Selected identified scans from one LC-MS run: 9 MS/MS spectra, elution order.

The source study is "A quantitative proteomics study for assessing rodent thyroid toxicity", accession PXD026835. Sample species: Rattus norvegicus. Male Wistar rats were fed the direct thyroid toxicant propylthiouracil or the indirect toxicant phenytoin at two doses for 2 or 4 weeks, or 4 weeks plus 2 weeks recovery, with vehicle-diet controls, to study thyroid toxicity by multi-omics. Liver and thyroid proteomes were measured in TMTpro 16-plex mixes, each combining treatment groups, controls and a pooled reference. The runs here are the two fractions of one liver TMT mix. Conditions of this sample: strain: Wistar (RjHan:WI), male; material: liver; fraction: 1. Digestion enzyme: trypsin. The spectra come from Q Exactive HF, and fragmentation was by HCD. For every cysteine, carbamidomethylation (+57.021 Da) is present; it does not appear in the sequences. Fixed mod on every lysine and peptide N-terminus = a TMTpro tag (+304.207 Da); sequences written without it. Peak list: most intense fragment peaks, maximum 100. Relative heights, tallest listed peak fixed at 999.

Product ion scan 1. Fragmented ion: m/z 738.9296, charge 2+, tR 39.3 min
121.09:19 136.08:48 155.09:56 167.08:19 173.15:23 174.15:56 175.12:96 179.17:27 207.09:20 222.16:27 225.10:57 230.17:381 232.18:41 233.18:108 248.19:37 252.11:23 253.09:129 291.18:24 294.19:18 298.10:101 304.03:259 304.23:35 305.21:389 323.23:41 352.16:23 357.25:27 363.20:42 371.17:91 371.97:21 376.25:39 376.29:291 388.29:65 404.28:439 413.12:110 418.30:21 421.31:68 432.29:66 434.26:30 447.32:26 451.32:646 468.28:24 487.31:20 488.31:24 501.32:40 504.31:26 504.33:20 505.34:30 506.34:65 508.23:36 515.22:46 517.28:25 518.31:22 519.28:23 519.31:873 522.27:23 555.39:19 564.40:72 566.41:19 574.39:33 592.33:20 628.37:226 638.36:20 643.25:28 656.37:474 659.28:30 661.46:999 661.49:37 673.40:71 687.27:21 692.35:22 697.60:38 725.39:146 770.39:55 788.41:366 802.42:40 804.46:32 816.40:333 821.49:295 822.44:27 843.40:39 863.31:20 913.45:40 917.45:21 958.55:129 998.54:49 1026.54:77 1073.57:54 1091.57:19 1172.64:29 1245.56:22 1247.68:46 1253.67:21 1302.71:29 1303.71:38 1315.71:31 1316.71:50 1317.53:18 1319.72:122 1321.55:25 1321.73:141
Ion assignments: 451.32: y(1)+ +K, 564.40: y(2)+ +I, 661.46: y(3)+ +P, 821.49: y(4)+ +C, 958.55: y(5)+ +H, 1073.57: y(6)+ +D, 404.28: b(1)+ +V, 519.31: b(2)+ +D, 656.37: b(3)+ +H, 816.40: b(4)+ +C, 913.45: b(5)+ +P, 1026.54: b(6)+ +I, 804.46: y(4)-NH3+, 638.36: b(3)-H2O+, 376.29: a(1)+, 628.37: a(3)+, 788.41: a(4)+, 998.54: a(6)+, 225.10: internal-DH-CO, 253.09: internal-DH, 298.10: internal-HC, 371.17: internal-CPI, 413.12: internal-DHC, 508.23: internal-HCPI, 305.21: whole tag
Candidates, best first:
1. VDHCPIK (prob. 99%)
Modified residues: only the fixed ones
Calculated monoisotopic mass: 1475.8416 Da
Error: +2.1 ppm

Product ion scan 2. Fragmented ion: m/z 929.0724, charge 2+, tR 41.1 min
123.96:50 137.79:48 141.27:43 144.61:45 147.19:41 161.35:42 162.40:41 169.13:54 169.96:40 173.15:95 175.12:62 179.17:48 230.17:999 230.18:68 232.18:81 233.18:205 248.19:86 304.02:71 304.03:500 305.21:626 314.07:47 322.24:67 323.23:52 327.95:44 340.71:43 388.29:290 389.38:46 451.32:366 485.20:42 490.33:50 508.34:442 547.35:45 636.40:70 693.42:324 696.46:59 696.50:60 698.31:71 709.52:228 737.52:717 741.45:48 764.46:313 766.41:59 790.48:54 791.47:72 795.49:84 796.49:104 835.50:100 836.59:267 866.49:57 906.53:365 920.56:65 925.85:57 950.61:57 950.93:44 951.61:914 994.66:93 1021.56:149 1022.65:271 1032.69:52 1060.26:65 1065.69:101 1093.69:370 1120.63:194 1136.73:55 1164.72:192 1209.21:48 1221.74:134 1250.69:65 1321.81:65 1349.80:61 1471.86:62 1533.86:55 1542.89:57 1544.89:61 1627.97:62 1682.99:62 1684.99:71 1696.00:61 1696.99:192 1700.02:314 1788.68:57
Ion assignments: 451.32: y(1)+ +K, 508.34: y(2)+ +G, 636.40: y(3)+ +Q, 693.42: y(4)+ +G, 764.46: y(5)+ +A, 835.50: y(6)+ +A, 906.53: y(7)+ +A, 1021.56: y(8)+ +D, 1120.63: y(9)+ +V, 737.52: b(1)+ +K, 836.59: b(2)+ +V, 951.61: b(3)+ +D, 1022.65: b(4)+ +A, 1093.69: b(5)+ +A, 547.35: b(5)++, 1164.72: b(6)+ +A, 1221.74: b(7)+ +G, 1349.80: b(8)+ +Q, 490.33: y(2)-H2O+, 709.52: a(1)+, 994.66: a(4)+, 1065.69: a(5)+, 1136.73: a(6)+, 1321.81: a(8)+, 920.56: precursor-NH3++, 305.21: whole tag
Candidates, best first:
1. KVDAAAGQGK (prob. 99%)
Modified residues: only the fixed ones
Calculated monoisotopic mass: 1856.1301 Da
Error: +0.1 ppm
Source protein: Ribosome-binding protein 1 (Rrbp1, F1M853)
Residues: 641-650

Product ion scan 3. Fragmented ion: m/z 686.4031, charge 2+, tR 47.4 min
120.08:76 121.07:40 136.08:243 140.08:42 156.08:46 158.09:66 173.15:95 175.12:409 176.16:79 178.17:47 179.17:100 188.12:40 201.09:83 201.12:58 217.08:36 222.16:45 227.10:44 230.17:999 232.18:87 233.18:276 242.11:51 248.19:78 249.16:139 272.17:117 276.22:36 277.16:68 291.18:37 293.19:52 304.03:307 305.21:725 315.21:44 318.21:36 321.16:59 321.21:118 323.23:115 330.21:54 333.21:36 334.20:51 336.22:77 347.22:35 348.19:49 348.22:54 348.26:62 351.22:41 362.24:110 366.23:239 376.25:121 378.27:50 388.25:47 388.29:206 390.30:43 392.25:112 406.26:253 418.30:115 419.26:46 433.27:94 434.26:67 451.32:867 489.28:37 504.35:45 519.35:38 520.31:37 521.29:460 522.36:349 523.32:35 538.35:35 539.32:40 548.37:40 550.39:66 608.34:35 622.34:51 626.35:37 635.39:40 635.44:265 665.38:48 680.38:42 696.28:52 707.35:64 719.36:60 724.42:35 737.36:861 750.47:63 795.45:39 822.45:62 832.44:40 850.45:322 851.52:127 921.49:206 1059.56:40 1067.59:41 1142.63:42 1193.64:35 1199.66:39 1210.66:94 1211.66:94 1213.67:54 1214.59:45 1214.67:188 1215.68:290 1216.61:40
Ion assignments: 451.32: y(1)+ +K, 522.36: y(2)+ +A, 635.44: y(3)+ +L, 750.47: y(4)+ +D, 851.52: y(5)+ +T, 406.26: b(1)+ +T, 521.29: b(2)+ +D, 622.34: b(3)+ +T, 737.36: b(4)+ +D, 850.45: b(5)+ +L, 921.49: b(6)+ +A, 504.35: y(2)-H2O+, 719.36: b(4)-H2O+, 832.44: b(5)-H2O+, 378.27: a(1)+, 822.45: a(5)+, 305.21: whole tag
Candidates, best first:
1. TDTDLAK (prob. 99%)
Modified residues: only the fixed ones
Calculated monoisotopic mass: 1370.7902 Da
Error: +1.0 ppm

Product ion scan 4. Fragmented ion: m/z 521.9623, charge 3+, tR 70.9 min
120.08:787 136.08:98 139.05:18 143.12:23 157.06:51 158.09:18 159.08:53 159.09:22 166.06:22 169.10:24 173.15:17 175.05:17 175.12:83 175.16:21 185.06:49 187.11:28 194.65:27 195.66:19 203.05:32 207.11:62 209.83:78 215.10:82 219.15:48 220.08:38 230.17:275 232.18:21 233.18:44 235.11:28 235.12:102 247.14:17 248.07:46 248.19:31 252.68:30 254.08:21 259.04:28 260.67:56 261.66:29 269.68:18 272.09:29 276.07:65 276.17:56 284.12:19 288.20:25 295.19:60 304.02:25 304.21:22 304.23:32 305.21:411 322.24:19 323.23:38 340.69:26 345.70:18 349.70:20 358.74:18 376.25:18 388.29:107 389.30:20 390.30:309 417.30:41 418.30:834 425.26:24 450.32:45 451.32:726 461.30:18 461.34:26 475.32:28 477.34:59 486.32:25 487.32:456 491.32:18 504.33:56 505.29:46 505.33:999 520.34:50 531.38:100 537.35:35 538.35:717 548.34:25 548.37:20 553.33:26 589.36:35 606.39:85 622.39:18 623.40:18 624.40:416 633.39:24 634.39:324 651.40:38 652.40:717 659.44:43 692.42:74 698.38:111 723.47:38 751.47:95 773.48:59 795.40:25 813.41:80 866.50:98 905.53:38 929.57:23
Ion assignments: 451.32: y(1)+ +K, 538.35: y(2)+ +S, 269.68: y(2)++, 698.38: y(3)+ +C, 349.70: y(3)++, 813.41: y(4)+ +D, 418.30: b(1)+ +I, 505.33: b(2)+ +S, 652.40: b(3)+ +F, 751.47: b(4)+ +V, 866.50: b(5)+ +D, 520.34: y(2)-H2O+, 260.67: y(2)-H2O++, 340.69: y(3)-H2O++, 795.40: y(4)-H2O+, 487.32: b(2)-H2O+, 634.39: b(3)-H2O+, 390.30: a(1)+, 477.34: a(2)+, 624.40: a(3)+, 723.47: a(4)+, 187.11: internal-VD-CO, 207.11: internal-SF-CO, 215.10: internal-VD, 219.15: internal-FV-CO, 220.08: internal-CS-CO, 235.11: internal-SF, 247.14: internal-FV, 248.07: internal-CS, 276.07: internal-DC, 120.08: imm F, 305.21: whole tag
Candidates, best first:
1. ISFVDCSK (prob. 99%)
Modified residues: only the fixed ones
Calculated monoisotopic mass: 1562.8624 Da
Error: +1.7 ppm
Source protein: Cystathionine gamma-lyase (Cth, P18757)
Residues: 131-138

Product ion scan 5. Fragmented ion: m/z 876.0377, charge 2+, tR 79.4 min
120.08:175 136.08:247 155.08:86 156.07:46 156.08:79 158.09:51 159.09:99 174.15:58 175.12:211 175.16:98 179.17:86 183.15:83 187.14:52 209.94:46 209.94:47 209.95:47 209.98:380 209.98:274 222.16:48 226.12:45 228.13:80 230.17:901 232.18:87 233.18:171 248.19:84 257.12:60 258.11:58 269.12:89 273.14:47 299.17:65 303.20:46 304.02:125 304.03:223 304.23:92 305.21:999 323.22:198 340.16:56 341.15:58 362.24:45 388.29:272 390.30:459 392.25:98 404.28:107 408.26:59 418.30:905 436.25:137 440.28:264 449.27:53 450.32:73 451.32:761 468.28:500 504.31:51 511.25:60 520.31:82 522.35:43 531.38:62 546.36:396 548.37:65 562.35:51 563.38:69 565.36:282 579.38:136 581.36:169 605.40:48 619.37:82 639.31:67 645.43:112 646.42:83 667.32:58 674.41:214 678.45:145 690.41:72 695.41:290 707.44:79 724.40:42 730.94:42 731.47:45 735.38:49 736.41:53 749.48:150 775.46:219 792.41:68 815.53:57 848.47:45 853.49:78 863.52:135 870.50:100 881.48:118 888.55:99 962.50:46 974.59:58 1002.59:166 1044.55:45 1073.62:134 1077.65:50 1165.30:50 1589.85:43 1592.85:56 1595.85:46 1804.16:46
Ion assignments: 451.32: y(1)+ +K, 565.36: y(2)+ +N, 678.45: y(3)+ +L, 749.48: y(4)+ +A, 863.52: y(5)+ +N, 1077.65: y(7)+ +TL, 418.30: b(1)+ +L, 546.36: b(2)+ +Q, 674.41: b(3)+ +Q, 775.46: b(4)+ +T, 888.55: b(5)+ +L, 1002.59: b(6)+ +N, 1073.62: b(7)+ +A, 731.47: y(4)-H2O+, 390.30: a(1)+, 646.42: a(3)+, 974.59: a(6)+, 299.17: internal-LNA, 305.21: whole tag
Candidates, best first:
1. LQQTLNALNK (prob. 99%)
Modified residues: only the fixed ones
Calculated monoisotopic mass: 1750.0598 Da
Error: +0.6 ppm
Source protein: IQ motif containing GTPase activating protein 2 (Iqgap2, A0A8I6AM38)
Residues: 1421-1430

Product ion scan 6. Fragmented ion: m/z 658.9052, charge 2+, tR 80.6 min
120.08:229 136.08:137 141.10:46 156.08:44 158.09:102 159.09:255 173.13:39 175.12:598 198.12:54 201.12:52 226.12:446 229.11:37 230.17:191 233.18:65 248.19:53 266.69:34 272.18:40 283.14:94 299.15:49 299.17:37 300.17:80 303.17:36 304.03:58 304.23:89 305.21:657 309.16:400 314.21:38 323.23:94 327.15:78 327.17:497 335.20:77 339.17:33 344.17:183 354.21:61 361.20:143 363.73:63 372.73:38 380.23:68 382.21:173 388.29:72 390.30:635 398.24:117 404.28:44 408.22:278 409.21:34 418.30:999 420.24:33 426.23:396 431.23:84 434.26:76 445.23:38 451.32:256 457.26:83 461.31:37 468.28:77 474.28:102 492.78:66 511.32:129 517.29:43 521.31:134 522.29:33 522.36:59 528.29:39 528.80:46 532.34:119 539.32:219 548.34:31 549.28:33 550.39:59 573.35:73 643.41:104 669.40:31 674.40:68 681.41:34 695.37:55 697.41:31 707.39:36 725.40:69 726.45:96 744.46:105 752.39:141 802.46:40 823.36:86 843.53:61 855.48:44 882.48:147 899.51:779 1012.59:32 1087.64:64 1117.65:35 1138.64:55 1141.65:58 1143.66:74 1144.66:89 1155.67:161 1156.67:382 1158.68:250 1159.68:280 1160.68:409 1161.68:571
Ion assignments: 175.12: y(1)+ +R, 361.20: y(2)+ +W, 474.28: y(3)+ +L, 573.35: y(4)+ +V, 674.40: y(5)+ +T, 802.46: y(6)+ +Q, 899.51: y(7)+ +P, 418.30: b(1)+ +I, 643.41: b(3)+ +PQ, 744.46: b(4)+ +T, 843.53: b(5)+ +V, 158.09: y(1)-NH3+, 344.17: y(2)-NH3+, 457.26: y(3)-NH3+, 882.48: y(7)-NH3+, 726.45: b(4)-H2O+, 390.30: a(1)+, 309.16: internal-PQT-H2O, 314.21: internal-TVL, 327.17: internal-PQT, 426.23: internal-PQTV, 539.32: internal-PQTVL, 725.40: internal-PQTVLW, 159.09: imm W, 305.21: whole tag
Candidates, best first:
1. IPQTVLWR (prob. 99%)
Modified residues: only the fixed ones
Calculated monoisotopic mass: 1315.7937 Da
Error: +1.6 ppm

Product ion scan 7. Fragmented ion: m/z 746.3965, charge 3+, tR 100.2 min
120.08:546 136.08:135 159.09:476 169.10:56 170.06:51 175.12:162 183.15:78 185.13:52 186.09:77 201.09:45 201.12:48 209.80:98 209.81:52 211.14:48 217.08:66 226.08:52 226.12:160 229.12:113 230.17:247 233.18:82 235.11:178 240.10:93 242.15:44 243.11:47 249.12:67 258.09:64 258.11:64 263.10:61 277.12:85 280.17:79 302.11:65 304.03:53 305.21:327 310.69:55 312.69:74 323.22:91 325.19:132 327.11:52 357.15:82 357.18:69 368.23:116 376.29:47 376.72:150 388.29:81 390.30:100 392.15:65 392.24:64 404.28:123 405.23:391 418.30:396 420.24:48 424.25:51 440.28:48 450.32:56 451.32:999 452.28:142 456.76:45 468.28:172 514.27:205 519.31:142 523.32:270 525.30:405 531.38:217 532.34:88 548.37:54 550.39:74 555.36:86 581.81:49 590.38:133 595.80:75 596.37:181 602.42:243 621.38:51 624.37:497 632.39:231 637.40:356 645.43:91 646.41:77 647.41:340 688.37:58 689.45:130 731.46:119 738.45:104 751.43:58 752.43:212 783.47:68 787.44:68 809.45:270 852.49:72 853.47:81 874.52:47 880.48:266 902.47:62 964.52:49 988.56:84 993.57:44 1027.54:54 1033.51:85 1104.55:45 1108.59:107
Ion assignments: 451.32: y(1)+ +K, 637.40: y(2)+ +W, 738.45: y(3)+ +T, 853.47: y(4)+ +D, 468.28: b(1)+ +Y, 525.30: b(2)+ +G, 624.37: b(3)+ +V, 752.43: b(4)+ +Q, 809.45: b(5)+ +G, 880.48: b(6)+ +A, 993.57: b(7)+ +L, 1108.59: b(8)+ +D, 310.69: y(2)-NH3++, 440.28: a(1)+, 596.37: a(3)+, 852.49: a(6)+, 242.15: internal-GAL, 357.18: internal-GALD, 392.15: internal-DFE, 120.08: imm F, 136.08: imm Y, 159.09: imm W, 305.21: whole tag
Candidates, best first:
1. YGVQGALDFEDTWK (prob. 99%)
Modified residues: only the fixed ones
Calculated monoisotopic mass: 2236.1661 Da
Error: +0.7 ppm
Source protein: Phytanoyl-CoA dioxygenase, peroxisomal (Phyh, P57093)
Residues: 312-325

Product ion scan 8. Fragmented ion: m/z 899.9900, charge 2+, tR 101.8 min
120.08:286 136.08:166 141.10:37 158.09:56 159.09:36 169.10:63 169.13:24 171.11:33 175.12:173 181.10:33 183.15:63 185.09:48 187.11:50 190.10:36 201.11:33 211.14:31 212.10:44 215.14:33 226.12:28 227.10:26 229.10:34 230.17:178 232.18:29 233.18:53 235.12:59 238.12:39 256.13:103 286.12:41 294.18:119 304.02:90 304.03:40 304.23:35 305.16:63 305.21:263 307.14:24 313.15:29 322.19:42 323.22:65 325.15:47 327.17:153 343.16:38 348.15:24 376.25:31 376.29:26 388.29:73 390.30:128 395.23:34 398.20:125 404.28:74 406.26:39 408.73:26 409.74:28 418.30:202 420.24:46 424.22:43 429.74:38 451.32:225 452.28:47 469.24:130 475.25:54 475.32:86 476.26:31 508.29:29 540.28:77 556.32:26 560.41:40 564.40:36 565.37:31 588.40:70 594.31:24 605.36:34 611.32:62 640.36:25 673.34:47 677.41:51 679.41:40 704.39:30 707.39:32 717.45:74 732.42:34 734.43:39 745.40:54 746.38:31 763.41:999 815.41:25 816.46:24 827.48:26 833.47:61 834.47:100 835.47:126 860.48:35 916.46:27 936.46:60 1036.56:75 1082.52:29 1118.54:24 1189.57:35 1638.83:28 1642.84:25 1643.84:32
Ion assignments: 175.12: y(1)+ +R, 322.19: y(2)+ +F, 508.29: y(4)+ +SV, 763.41: y(7)+ +PAS, 1082.52: y(10)+ +FGD, 418.30: b(1)+ +L, 475.32: b(2)+ +G, 588.40: b(3)+ +L, 717.45: b(4)+ +E, 1036.56: b(7)+ +FGD, 158.09: y(1)-NH3+, 305.16: y(2)-NH3+, 745.40: y(7)-H2O+, 746.38: y(7)-NH3+, 390.30: a(1)+, 560.41: a(3)+, 238.12: internal-PAS-H2O, 256.13: internal-PAS, 343.16: internal-PASS, 120.08: imm F, 305.21: whole tag
Candidates, best first:
1. LGLEFGDPASSVFR (prob. 99%)
Modified residues: only the fixed ones
Calculated monoisotopic mass: 1797.9586 Da
Error: +3.8 ppm
Source protein: 2',5'-phosphodiesterase 12 (Pde12, Q6AXQ5)
Residues: 182-195

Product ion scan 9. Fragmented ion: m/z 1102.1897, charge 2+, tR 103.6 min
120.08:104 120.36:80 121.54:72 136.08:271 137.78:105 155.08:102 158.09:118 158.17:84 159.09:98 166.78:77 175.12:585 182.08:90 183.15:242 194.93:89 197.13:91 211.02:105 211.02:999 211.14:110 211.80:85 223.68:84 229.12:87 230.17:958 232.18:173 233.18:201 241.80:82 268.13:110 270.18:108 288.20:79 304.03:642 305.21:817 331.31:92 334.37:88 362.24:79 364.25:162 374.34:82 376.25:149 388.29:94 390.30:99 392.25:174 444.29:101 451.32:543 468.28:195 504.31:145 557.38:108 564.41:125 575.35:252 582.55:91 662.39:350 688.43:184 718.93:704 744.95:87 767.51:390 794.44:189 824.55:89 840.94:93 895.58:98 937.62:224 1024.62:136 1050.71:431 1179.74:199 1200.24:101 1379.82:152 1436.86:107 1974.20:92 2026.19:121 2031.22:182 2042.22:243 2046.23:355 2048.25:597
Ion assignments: 175.12: y(1)+ +R, 288.20: y(2)+ +L, 444.29: y(4)+ +GV, 557.38: y(5)+ +L, 767.51: y(7)+ +PI, 937.62: y(9)+ +GL, 1050.71: y(10)+ +L, 1179.74: y(11)+ +E, 1379.82: y(13)+ +AE, 392.25: b(1)+ +S, 824.55: b(2)+ +K, 895.58: b(3)+ +A, 1024.62: b(4)+ +E, 662.39: b(7)++ +ELG, 1436.86: b(8)+ +L, 718.93: b(8)++, 158.09: y(1)-NH3+, 364.25: a(1)+, 270.18: internal-LGV, 305.21: whole tag
Candidates, best first:
1. SKAEELGLPILGVLR (prob. 99%)
Modified residues: only the fixed ones
Calculated monoisotopic mass: 2202.3597 Da
Error: +2.3 ppm